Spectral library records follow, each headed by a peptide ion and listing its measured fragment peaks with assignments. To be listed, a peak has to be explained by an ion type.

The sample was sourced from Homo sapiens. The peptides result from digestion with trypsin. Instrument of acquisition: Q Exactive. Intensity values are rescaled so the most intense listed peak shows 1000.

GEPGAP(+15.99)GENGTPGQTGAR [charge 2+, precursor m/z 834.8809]
101.071[17] <Q immonium> | 102.055[20] <E immonium> |
127.086[81] <int(PG-CO)> | 129.066[21] <int(GA)> |
143.081[80] <int(P(+15.99)G-CO)> | 155.081[652] <int(PG)> |
157.097[18] <int(AP(+15.99)-CO)> | 158.092[21] <y1-NH3> |
159.076[72] <a2> | 171.076[189] <int(P(+15.99)G)> |
175.119[201] <y1> | 185.092[33] <int(AP(+15.99))> |
187.071[99] <b2> | 226.118[574] <int(PGA)> |
283.140[115] <int(PGQ)> | 284.124[41] <b3> |
299.135[17] <int(GAP(+15.99)G)> | 300.118[270] <int(P(+15.99)GE)> |
303.177[79] <y3> | 323.133[17] <b4-H2O> |
339.165[36] <int(PGAP(+15.99))> | 341.145[60] <b4> |
371.154[18] <int(AP(+15.99)GE)> | 384.187[114] <a5> |
404.224[105] <y4> | 412.181[205] <b5> |
414.161[124] <int(P(+15.99)GEN)> | 497.234[18] <a6> |
525.229[67] <b6> | 572.229[40] <int(P(+15.99)GENGT)> |
589.304[55] <y6> | 620.288[117] <y13-H2O²⁺> |
620.782[154] <y13-NH3²⁺> | 629.293[461] <y13²⁺> |
656.299[44] <y14-NH3²⁺> | 664.815[69] <y14²⁺> |
669.328[75] <y7-NH3> | 686.356[1000] <y7> |
732.839[17] <y16-H2O²⁺> | 733.341[38] <y16-NH3²⁺> |
741.849[173] <y16²⁺> | 787.407[79] <y8> |
825.340[17] <b9> | 844.424[364] <y9> |
941.440[17] <y10-NH3> | 958.466[242] <y10> |
1087.503[56] <y11> | 1144.531[138] <y12> |
1239.563[38] <y13-H2O> | 1240.551[94] <y13-NH3> |
1257.578[895] <y13> | 1328.615[44] <y14> |
1385.648[86] <y15> | 1482.685[34] <y16>
How sure: high, 90%